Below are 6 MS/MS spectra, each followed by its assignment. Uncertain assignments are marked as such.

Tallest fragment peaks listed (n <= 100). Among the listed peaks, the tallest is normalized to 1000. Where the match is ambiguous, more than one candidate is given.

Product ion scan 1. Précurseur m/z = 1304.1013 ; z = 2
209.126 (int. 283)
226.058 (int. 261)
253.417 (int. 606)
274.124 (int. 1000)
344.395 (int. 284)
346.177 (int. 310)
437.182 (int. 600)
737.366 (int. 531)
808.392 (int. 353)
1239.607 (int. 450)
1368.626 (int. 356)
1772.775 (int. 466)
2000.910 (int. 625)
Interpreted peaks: 274.124: b2, 437.182: b3, 737.366: y7, 808.392: y8, 1239.607: y12, 1368.626: b11, 1772.775: y16, 2000.910: y18
Sequence: LC(+57.02)YVALDFEQEMQTAASSSSIEK
Confidence: possible
Competing matches: LC(+57.02)YVALDFEQEMQTAASSSSLEK (possible)
The I/L forms fit the peaks equally well.

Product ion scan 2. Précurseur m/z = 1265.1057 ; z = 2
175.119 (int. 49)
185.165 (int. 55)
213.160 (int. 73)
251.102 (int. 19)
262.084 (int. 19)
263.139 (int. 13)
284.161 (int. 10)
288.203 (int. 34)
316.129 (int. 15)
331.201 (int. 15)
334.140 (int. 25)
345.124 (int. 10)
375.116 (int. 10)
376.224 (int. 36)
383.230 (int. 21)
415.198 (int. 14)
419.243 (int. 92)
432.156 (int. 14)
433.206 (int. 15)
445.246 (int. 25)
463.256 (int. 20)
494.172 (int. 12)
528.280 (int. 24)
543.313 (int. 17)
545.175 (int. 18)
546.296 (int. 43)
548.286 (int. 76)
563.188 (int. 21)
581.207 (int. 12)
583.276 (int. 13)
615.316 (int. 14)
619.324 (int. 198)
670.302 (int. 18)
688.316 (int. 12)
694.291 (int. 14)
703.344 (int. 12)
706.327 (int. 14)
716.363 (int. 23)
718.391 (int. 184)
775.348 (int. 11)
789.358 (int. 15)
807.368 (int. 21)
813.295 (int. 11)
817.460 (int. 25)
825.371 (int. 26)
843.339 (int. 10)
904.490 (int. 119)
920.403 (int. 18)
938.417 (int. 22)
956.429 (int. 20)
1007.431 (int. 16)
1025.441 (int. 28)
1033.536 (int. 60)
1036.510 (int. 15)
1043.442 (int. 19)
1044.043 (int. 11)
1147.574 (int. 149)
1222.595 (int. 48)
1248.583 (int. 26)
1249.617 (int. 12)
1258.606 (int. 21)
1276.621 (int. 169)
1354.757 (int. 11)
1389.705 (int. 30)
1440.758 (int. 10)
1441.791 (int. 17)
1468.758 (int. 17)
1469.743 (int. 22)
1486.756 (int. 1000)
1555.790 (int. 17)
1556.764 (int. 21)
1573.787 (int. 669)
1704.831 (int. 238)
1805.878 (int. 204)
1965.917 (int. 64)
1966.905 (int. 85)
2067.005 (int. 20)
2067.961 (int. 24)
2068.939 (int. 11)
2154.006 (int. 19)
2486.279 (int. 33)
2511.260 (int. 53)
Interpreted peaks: 175.119: y1, 185.165: a2, 213.160: b2, 251.102: int(YS), 262.084: int(TC(+57.02)), 263.139: int(VY), 288.203: y2, 376.224: b3, 419.243: y3, 445.246: b4-H2O, 463.256: b4, 494.172: int(TC(+57.02)TM), 546.296: b5-H2O, 548.286: y4, 583.276: int(PIENE), 619.324: y5, 670.302: int(PIENES), 706.327: b6-H2O, 718.391: y6, 807.368: b7-H2O, 817.460: y7, 904.490: y8, 938.417: b8-H2O, 956.429: b8, 1025.441: b9-H2O, 1033.536: y9, 1147.574: y10, 1258.606: y11-H2O, 1276.621: y11, 1389.705: y12, 1468.758: y13-H2O, 1469.743: y13-NH3, 1486.756: y13, 1555.790: y14-H2O, 1556.764: y14-NH3, 1573.787: y14, 1704.831: y15, 1805.878: y16, 1965.917: y17, 1966.905: y17 isotope, 2154.006: y19
Sequence: IVYSTC(+57.02)TMSPIENESVVAEMLR
Confidence: confident
Modifications: carbamidomethylation on C6
Molecular formula: C107H177N27O37S3
Theoretical neutral mass: 2528.1961 Da
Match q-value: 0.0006
Protein match: tRNA (cytosine(34)-C(5))-methyltransferase (NEMVEDRAFT_v1g20689, A7SAM8)
Protein's organism: Nematostella vectensis

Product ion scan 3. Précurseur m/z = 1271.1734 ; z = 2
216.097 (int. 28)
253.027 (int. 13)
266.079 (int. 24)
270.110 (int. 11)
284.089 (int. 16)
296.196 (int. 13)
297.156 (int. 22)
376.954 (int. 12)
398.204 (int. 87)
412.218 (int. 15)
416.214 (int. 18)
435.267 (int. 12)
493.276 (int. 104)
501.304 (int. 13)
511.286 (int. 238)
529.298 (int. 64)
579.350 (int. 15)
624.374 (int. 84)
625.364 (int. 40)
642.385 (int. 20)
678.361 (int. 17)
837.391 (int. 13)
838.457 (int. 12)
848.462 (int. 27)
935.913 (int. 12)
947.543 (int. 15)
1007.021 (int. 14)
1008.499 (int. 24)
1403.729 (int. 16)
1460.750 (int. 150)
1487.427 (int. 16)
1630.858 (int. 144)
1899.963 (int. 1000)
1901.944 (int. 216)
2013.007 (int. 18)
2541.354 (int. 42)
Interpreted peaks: 216.097: b2, 270.110: int(PGD), 297.156: b3-H2O, 398.204: b4-H2O, 416.214: b4, 435.267: y3, 501.304: a5, 511.286: b5-H2O, 529.298: b5, 624.374: b6-H2O, 625.364: b6-NH3, 642.385: b6, 678.361: y5, 848.462: y7, 947.543: y8, 1007.021: y19++, 1403.729: y12, 1460.750: y13, 1630.858: y15, 1899.963: y18, 2013.007: y19
Sequence: NTVTLIPGDGIGPEMVVAVQDIFR
Confidence: probable
Modifications: none
Molecular formula: C113H185N29O35S
Theoretical neutral mass: 2540.3309 Da
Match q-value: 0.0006
Protein match: Isocitrate dehydrogenase [NAD] subunit, mitochondrial (NEMVEDRAFT_v1g245762, A7SJV9)
Protein's organism: Nematostella vectensis

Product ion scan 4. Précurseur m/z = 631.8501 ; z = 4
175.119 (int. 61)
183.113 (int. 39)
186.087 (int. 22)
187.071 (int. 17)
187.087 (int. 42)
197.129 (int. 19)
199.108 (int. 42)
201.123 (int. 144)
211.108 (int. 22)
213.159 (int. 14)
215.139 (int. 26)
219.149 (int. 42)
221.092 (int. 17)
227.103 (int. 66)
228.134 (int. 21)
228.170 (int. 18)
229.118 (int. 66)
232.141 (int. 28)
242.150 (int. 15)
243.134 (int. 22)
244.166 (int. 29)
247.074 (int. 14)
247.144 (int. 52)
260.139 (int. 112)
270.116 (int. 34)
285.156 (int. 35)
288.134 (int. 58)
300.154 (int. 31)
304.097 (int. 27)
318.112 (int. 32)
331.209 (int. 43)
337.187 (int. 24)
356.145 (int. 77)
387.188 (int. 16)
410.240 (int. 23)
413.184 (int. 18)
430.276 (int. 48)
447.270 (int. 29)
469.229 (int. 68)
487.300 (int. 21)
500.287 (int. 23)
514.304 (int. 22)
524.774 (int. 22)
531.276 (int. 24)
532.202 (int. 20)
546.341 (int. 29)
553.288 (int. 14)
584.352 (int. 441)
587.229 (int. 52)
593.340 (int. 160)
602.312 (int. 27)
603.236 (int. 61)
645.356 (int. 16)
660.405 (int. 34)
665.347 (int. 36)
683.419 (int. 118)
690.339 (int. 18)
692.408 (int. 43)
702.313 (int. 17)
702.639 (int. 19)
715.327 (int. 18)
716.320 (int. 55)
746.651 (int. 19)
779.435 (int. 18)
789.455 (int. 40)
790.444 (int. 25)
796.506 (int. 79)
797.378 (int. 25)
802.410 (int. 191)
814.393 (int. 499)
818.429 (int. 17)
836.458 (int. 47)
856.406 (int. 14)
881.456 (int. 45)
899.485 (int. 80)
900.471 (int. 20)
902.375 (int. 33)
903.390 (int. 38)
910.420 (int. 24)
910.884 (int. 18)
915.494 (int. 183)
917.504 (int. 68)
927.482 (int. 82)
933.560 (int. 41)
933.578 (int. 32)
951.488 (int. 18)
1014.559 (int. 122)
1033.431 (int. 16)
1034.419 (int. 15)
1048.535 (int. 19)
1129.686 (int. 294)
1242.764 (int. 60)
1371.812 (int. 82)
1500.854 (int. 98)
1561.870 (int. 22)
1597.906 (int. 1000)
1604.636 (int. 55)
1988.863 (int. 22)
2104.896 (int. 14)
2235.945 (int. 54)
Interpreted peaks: 175.119: y1, 197.129: int(PV), 199.108: int(PE-CO), 201.123: int(DI-CO), 213.159: int(LV), 215.139: int(LE-CO), 227.103: int(PE), 228.170: b2, 229.118: int(DI), 243.134: int(LE), 356.145: int(PEE), 410.240: int(PPSK), 447.270: int(LPVH), 469.229: int(IPEE), 487.300: y4, 546.341: int(PVHLV), 584.352: y5, 665.347: int(PEELPV), 683.419: y6, 790.444: y14-H2O++, 796.506: y7, 814.393: b7, 899.485: a8, 927.482: b8, 933.560: y8, 1129.686: y10, 1242.764: y11, 1371.812: y12, 1500.854: y13, 1597.906: y14
Sequence: VKLEDNDIPEELPVHLVPPSKR
Confidence: confident
Modifications: none
Molecular formula: C113H186N30O35
Theoretical neutral mass: 2523.3697 Da
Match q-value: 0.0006
Protein match: Uncharacterized protein (NEMVEDRAFT_v1g158412, A7RGP8)
Protein's organism: Nematostella vectensis

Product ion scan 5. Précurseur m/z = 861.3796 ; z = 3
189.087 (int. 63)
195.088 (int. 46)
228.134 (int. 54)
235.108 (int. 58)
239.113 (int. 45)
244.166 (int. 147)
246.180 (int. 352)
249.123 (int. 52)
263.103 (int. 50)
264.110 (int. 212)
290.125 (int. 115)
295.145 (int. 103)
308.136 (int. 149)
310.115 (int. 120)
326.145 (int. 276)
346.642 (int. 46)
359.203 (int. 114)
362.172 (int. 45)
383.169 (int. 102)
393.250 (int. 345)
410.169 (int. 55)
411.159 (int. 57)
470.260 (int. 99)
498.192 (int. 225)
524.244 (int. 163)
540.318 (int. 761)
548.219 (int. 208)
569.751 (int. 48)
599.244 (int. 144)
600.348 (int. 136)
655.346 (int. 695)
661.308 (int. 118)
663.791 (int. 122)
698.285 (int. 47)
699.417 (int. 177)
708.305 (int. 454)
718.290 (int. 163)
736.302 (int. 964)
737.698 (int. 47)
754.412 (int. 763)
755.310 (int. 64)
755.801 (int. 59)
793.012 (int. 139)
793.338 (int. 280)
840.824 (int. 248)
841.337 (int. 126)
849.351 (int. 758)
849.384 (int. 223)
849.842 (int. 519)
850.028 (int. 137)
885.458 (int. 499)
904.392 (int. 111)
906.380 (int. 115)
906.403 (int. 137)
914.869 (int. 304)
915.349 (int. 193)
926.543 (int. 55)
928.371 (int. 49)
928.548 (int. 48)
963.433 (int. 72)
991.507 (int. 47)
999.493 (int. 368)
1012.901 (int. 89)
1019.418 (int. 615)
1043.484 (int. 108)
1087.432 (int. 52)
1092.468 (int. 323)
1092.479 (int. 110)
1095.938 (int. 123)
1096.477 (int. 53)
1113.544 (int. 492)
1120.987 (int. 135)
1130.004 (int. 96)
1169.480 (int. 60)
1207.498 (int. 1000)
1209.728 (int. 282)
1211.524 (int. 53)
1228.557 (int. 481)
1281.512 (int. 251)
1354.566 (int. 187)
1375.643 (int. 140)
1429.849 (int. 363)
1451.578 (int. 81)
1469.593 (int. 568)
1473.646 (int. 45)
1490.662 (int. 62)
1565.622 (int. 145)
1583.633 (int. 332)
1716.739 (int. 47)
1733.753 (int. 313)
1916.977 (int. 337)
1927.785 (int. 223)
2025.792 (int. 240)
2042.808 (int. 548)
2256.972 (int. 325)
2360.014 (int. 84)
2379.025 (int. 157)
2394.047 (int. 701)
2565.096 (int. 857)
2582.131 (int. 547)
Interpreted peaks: 189.087: b2, 195.088: int(HG), 228.134: int(LGG), 235.108: int(DF-CO), 239.113: int(TH), 246.180: y2, 263.103: int(DF), 295.145: int(FF), 308.136: b3-H2O, 310.115: int(HGD), 326.145: b3, 362.172: int(VDF), 383.169: b4, 393.250: y3, 410.169: int(DFF), 411.159: int(THGD), 498.192: b5, 540.318: y4, 599.244: b6, 655.346: y5, 708.305: a7, 718.290: b7-H2O, 736.302: b7, 754.412: y6, 840.824: b16-NH3++, 849.351: b16++, 849.384: b8, 885.458: y7, 906.403: b9, 914.869: b17++, 963.433: b10, 999.493: y8, 1012.901: b19-H2O++, 1092.468: b11, 1113.544: y9, 1207.498: b12, 1211.524: y10-NH3, 1228.557: y10, 1354.566: b13, 1375.643: y11, 1451.578: b14-H2O, 1469.593: b14, 1473.646: y12-NH3, 1490.662: y12, 1565.622: b15-H2O, 1583.633: b15, 1716.739: y15-NH3, 1733.753: y15, 1927.785: b18, 2025.792: b19-NH3, 2042.808: b19, 2256.972: y20, 2394.047: y21, 2582.131: precursor
Sequence: STHGDTHLGGEDFDNNMVDFFVK
Confidence: confident
Modifications: none
Molecular formula: C112H160N30O39S
Theoretical neutral mass: 2581.1180 Da
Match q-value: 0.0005
Protein match: Heat shock protein 70 (NEMVEDRAFT_v1g195315, A7T144)
Protein's organism: Nematostella vectensis

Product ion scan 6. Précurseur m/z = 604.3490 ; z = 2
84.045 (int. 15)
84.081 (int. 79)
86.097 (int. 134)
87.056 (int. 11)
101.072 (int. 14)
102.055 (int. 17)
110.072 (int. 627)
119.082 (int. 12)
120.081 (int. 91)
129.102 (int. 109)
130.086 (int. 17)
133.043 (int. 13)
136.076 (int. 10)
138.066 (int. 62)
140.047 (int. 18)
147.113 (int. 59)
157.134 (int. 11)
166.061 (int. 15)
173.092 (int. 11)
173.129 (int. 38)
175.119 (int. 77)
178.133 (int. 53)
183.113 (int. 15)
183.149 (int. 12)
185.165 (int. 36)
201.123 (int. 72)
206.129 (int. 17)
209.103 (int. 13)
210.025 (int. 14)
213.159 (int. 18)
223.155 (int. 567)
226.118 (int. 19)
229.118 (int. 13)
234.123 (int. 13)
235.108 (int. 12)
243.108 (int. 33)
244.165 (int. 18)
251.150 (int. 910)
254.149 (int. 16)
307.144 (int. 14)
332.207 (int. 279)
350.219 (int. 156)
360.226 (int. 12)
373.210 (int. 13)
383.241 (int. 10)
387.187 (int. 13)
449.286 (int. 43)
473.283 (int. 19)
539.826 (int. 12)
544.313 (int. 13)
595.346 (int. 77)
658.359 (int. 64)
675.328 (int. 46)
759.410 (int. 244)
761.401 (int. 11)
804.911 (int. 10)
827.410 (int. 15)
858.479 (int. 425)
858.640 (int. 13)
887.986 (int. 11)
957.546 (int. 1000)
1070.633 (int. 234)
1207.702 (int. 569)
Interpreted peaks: 86.097: imm. L/I, 87.056: imm. N, 110.072: imm. H, 173.129: int(VT-CO), 175.119: y1, 183.113: int(VT-H2O), 185.165: int(LV-CO), 201.123: int(VT), 213.159: int(LV), 223.155: a2, 251.150: b2, 332.207: b3-H2O, 350.219: b3, 449.286: b4, 473.283: y5, 595.346: precursor-H2O++, 658.359: y7, 759.410: y8, 858.479: y9, 957.546: y10, 1070.633: y11
Sequence: HLVVTNAAGGLR
Confidence: confident
Modifications: none
Molecular formula: C52H90N18O15
Theoretical neutral mass: 1206.6833 Da
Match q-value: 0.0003
Protein match: Purine nucleoside phosphorylase (NEMVEDRAFT_v1g207799, A7S700)
Protein's organism: Nematostella vectensis

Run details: The sample comes from Nematostella vectensis. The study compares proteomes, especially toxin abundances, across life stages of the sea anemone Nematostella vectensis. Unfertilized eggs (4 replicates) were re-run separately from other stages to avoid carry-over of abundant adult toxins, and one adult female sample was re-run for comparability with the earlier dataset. The digest was prepared with trypsin. Acquisition instrument: Q Exactive. Processing: isotope clusters collapsed and converted to charge 1; other peaks left as measured.